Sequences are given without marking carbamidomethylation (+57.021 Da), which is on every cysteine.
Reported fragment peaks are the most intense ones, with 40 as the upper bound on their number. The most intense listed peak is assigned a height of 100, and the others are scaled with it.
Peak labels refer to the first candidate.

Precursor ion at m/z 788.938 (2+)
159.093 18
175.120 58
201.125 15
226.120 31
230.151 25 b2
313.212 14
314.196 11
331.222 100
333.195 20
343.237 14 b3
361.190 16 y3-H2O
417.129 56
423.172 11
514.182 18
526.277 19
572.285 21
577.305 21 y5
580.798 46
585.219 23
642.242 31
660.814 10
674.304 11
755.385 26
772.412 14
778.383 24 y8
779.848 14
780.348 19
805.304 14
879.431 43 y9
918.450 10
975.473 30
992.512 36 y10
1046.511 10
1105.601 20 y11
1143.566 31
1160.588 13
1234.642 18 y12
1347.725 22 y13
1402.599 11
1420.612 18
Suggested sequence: TKLELLTGGSPTTMK [0.99]
Mods: none; Molecular formula: C68H121N17O23S; Bonds covered: 7 of 14; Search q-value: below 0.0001; Precursor neutral mass: 1575.861 Da; Order not fixed by the main ion series: T1-K2, G8-S10, P11-K15

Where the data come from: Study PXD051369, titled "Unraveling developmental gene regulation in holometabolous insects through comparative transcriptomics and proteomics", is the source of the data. Sample from Bombyx mori. Conditions of this sample: material: whole animal; time: egg, freshly laid (white); stage: egg. Digestion of the proteins employed trypsin. Recorded with HCD fragmentation (instrument: Orbitrap Exploris 480).